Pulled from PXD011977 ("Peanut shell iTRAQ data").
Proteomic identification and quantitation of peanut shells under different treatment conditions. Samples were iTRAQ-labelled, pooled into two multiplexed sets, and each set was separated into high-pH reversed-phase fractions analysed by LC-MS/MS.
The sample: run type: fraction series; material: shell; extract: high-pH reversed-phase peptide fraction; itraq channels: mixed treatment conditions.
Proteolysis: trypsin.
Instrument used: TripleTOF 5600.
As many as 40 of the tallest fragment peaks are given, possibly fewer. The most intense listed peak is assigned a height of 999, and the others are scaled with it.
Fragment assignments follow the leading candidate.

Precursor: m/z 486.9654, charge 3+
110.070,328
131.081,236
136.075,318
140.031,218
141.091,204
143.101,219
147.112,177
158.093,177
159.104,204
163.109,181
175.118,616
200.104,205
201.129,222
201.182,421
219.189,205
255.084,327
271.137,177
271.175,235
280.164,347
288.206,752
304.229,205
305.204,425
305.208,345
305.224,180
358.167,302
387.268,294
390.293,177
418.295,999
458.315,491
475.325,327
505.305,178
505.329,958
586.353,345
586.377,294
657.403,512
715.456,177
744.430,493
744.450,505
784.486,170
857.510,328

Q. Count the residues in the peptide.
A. Its length is 11 residues.

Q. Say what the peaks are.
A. 175.118 -> y1 +R | 288.206 -> y2 +L | 387.268 -> y3 +V | 458.315 -> y4 +A | 586.377 -> y5 +Q | 657.403 -> y6 +A | 744.430 -> y7 +S | 857.510 -> y8 +L | 418.295 -> b1 +[iTRAQ8plex]-L | 505.329 -> b2 +S | 715.456 -> b4 +PL | 158.093 -> y1-NH3 | 271.175 -> y2-NH3 | 784.486 -> b5-H2O | 390.293 -> a1 | 200.104 -> int. AQ | 271.137 -> int. AQA | 358.167 -> int. SAQA | 305.208 -> tag ion

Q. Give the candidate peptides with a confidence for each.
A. [iTRAQ8plex]-LSPLSAQAVLR
Confidence: almost certain, 99%

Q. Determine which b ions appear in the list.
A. b1, b2 and b4.

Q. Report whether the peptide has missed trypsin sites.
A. Missed sites: 0.

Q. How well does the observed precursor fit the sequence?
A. The theoretical value, m/z 486.9697, yields a relative error of -8.8 ppm.

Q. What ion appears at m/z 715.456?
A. The m/z 715.456 peak is b4, meaning the first 4 residues (LSPL), charge 1+.